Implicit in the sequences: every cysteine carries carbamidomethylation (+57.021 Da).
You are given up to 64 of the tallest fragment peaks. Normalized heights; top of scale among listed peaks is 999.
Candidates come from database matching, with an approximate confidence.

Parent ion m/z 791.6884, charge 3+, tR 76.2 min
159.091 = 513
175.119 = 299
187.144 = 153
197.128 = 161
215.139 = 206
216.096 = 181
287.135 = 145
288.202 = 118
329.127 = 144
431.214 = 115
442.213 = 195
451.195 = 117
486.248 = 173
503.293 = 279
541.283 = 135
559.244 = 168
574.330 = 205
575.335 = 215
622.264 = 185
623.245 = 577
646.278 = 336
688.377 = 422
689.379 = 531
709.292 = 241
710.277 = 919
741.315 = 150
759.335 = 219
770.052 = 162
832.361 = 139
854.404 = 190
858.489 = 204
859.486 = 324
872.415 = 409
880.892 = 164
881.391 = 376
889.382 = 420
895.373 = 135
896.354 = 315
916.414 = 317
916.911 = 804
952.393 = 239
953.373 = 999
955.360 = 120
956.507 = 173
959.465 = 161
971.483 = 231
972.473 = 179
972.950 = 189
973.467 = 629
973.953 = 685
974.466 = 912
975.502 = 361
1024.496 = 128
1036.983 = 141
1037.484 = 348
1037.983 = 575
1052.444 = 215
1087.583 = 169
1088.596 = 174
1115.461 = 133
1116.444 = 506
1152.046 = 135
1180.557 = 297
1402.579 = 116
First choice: LTESPCALVASQYGWSGN(deam)M(ox)ER - fairly high, 95%
Chemical formula: C100H153N27O36S2
Monoisotopic mass: 2372.0413 Da
Precursor mass error: +0.9 ppm
Matched intensity: 43%
Cleavages seen: 12 of 20
Protein: Endoplasmin (HSP90B1, Q95M18)
Order not shown by the fragments: L1-T2, E3-S4, P5-A7, A10-Q12, G17-N18, M19-E20
Peak labels: 159.091 is W immonium | 175.119 is y1 | 187.144 is a2 | 197.128 is b2-H2O | 215.139 is b2 | 287.135 is y2-NH3 | 329.127 is PCA internal | 431.214 is b4 | 442.213 is PCAL internal | 451.195 is y3 | 541.283 is PCALV internal | 559.244 is y5-CH4SO | 623.245 is y5 | 646.278 is y6-CH4SO | 710.277 is y6 | 741.315 is b7-H2O | 759.335 is b7 | 832.361 is y7-CH4SO | 854.404 is b8-H2O | 872.415 is b8 | 889.382 is y8-CH4SO | 896.354 is y7 | 953.373 is y8 | 971.483 is b9 | 1052.444 is y9-CH4SO | 1116.444 is y9 | 1402.579 is y12

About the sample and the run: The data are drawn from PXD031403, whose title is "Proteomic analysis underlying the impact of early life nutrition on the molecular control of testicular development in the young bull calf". organism=Bos taurus. Sample details: material: testes parenchyma. Enzyme used for proteolysis: trypsin. Instrument: Q Exactive; fragmentation: HCD.